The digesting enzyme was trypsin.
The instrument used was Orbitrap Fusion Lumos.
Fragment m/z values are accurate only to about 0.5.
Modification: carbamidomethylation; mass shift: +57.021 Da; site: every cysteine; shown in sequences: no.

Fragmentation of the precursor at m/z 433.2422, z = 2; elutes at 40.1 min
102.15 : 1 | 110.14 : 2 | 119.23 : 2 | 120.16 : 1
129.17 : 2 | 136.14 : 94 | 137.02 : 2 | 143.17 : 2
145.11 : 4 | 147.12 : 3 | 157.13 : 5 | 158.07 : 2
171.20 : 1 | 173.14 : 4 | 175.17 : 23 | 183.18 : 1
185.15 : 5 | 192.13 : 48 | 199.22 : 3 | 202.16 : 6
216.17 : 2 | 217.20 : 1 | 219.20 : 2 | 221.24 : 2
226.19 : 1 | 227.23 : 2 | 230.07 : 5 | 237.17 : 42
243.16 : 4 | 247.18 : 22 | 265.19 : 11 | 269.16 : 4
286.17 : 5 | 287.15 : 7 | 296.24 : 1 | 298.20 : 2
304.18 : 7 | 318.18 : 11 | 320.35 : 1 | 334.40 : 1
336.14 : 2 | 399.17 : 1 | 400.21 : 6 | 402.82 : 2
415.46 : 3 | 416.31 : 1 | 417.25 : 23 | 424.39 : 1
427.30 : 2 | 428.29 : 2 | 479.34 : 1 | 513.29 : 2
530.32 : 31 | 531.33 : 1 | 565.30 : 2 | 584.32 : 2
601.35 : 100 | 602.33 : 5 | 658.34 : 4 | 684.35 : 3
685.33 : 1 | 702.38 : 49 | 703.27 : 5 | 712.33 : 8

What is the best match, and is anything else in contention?
- YTALIER | firm

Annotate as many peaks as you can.
175.17 is y1; 304.18 is y2; 417.25 is y3; 530.32 is y4; 601.35 is y5; 702.38 is y6; 265.19 is b2; 336.14 is b3; 157.13 is y1-18; 286.17 is y2-18; 287.15 is y2-17; 400.21 is y3-17; 513.29 is y4-17; 684.35 is y6-18; 247.18 is b2-18; 318.18 is b3-18; 237.17 is a2; 531.33 is y4 13C; 602.33 is y5 13C; 685.33 is y6-18 13C; 703.27 is y6 13C